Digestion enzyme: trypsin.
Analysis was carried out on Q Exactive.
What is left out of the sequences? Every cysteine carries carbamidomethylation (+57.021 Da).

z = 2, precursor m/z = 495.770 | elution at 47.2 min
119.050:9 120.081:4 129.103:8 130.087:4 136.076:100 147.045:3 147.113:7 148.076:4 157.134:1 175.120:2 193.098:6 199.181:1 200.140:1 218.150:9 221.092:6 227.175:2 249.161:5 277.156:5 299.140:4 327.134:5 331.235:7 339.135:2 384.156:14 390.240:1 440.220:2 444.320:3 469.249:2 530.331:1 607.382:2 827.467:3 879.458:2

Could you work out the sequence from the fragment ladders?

Precursor neutral mass is 989.525 Da (m/z 495.770, charge state 2+).

In the y series, reading runs from the C-terminus and begins at water plus a proton (19.018):
y1 147.113: +128.095 = K
y2 218.150: +71.037 = A
y3 331.235: +113.085 = L/I
y4 444.320: +113.085 = L/I
y5 607.382: +163.062 = Y
y7 827.467: +220.085 = perhaps G + Y (order unknown)
Final y -> MH+: 163.07 = Y

Starting from a proton (1.007), the b series reads from the N-terminus:
b2 221.092: +220.085 = perhaps G + Y (order unknown)
b3 384.156: +163.064 = Y

The complement of y 827.467 lies 57.02 from b 221.092: G

Match: YGYYILAK, calculated mass 989.522 Da. Telling L from I takes more than these masses.

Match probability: 99%
Assigned peaks:
- 129.103: y1-H2O+
- 130.087: y1-NH3+
- 136.076: immonium Y
- 147.113: y1+
- 193.098: a2+
- 199.181: internal-IL-CO
- 200.140: y2-H2O+
- 218.150: y2+
- 221.092: b2+
- 227.175: internal-IL
- 249.161: internal-YI-CO
- 277.156: internal-YI
- 299.140: internal-YY-CO
- 327.134: internal-YY
- 331.235: y3+
- 384.156: b3+
- 390.240: internal-YIL
- 440.220: internal-YYI
- 444.320: y4+
- 607.382: y5+
- 827.467: y7+